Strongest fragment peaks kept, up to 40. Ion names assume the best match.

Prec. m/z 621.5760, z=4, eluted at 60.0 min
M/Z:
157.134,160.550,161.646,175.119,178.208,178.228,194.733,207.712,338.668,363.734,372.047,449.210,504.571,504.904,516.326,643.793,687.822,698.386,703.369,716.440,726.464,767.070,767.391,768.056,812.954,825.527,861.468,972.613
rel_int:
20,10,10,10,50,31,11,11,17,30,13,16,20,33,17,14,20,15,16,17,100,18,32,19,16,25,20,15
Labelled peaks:
y1 +R	175.12
y3 +VK[GG]	516.33
y5 +PL	726.46
y5²⁺	363.73
y6 +V	825.53
y7 +F	972.61
y13²⁺	812.95
y14²⁺ +P	861.47
y19³⁺	767.07
b13²⁺	687.82
b14³⁺ +H	504.57
a2	157.13
b14³⁺ iso1	504.90
Call: AISHEHSPSDLEAHFVPLVK[GG]R (0.90)
Modified residues: a diglycine remnant of ubiquitin on K20
Error: +1.3 ppm
Share of listed intensity explained: 55%
Cleavages seen: 9 of 20
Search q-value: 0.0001
Protein match: Serine/threonine-protein phosphatase 2A 65 kDa regulatory subunit A alpha isoform (PPP2R1A, P30153)
Protein positions: 114-134
Residues the ladder does not order: A1-I2, S3-S7, S9-A13, P17-L18, V19-K20

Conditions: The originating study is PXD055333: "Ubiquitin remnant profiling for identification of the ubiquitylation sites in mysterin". This one is from Homo sapiens. Conditions of this sample: strain: HEK293T; material: cells; genotype: mysterin wild type overexpression; extract: K-ε-GG ubiquitin remnant peptide enrichment. Proteins were subjected to digestion with trypsin. Instrument: Orbitrap Fusion Lumos (fragmentation by HCD).